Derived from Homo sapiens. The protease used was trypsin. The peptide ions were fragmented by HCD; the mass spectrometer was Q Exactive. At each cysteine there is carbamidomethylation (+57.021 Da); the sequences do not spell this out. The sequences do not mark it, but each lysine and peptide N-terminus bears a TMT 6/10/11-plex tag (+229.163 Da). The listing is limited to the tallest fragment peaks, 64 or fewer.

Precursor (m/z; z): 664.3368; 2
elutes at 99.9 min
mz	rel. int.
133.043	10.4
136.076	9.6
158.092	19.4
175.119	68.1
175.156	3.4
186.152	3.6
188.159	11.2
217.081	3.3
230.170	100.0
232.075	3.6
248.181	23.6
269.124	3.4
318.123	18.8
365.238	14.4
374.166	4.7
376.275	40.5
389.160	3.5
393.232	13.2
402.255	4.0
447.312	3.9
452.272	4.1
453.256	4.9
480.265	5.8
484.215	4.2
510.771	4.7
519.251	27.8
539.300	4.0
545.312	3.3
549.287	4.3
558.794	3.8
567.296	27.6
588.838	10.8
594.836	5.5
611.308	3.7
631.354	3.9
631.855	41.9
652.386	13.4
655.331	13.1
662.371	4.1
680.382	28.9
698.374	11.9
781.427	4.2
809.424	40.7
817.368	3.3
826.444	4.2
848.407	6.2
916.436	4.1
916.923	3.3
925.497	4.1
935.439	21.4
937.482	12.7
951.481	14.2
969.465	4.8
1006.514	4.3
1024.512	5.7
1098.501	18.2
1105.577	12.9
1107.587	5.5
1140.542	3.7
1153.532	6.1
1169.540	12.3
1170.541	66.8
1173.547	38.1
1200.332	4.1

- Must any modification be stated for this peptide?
  No modification to report.

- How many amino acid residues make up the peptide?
  Residues: 9.

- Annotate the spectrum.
  y1 +R	175.12
y4 +QSE	519.25
y7 +SLE	848.41
y8 +S	935.44
b1 +Y	393.23
b2 +S	480.27
b3 +S	567.30
b4 +L	680.38
b5 +E	809.42
b6 +Q	937.48
b7 +S	1024.51
y1-NH3	158.09
y3-NH3	374.17
b3-H2O	549.29
b4-H2O	662.37
a1	365.24
a2	452.27
a3	539.30
a4	652.39
a5	781.43
prec-H2O^2+	655.33
immonium Y	136.08
intact tag	230.17

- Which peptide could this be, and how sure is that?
  * YSSLEQSER	firm

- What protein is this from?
  Snurportin-1 (SNUPN, O95149), residues 35 to 43.